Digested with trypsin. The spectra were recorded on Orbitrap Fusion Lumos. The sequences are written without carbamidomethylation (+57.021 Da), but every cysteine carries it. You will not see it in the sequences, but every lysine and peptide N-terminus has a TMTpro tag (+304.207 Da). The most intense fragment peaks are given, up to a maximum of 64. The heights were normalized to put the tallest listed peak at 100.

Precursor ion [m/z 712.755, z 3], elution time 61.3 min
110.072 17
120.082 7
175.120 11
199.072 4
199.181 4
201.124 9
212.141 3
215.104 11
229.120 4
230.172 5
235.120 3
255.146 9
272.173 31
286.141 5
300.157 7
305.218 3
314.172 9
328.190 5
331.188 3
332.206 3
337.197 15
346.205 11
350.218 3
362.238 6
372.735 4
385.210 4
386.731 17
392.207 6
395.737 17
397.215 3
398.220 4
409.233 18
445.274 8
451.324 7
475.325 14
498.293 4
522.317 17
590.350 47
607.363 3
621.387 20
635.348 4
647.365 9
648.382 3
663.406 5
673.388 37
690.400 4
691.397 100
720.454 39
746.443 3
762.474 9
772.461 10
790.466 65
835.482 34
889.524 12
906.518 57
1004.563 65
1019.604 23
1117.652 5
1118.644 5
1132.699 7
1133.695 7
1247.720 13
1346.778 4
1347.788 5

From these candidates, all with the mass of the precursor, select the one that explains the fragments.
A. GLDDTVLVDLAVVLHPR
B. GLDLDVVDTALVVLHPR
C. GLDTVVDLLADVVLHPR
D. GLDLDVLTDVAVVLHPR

Answer: C (GLDTVVDLLADVVLHPR).

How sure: 0.99
Peak labels: y1 = 175.12; y2 = 272.17; y3 = 409.23; y4 = 522.32; y5 = 621.39; y6 = 720.45; y7 = 835.48; y8 = 906.52; y9 = 1019.60; y10 = 1132.70; y11 = 1247.72; y12 = 1346.78; b1 = 362.24; b2 = 475.33; b3 = 590.35; b4 = 691.40; b5 = 790.47; b7 = 1004.56; b8 = 1117.65; y2-NH3 = 255.15; y3-NH3 = 392.21; b4-H2O = 673.39; b5-H2O = 772.46; a4 = 663.41; a5 = 762.47; int. TV = 201.12; int. VD = 215.10; int. LD = 229.12; int. HP = 235.12; int. ADV = 286.14; int. LAD = 300.16; int. VVD = 314.17; int. VDL = 328.19; int. VLH = 350.22; int. ADVV = 385.21; immonium H = 110.07; tag ion = 305.22; y10 13C = 1133.70; y12 13C = 1347.79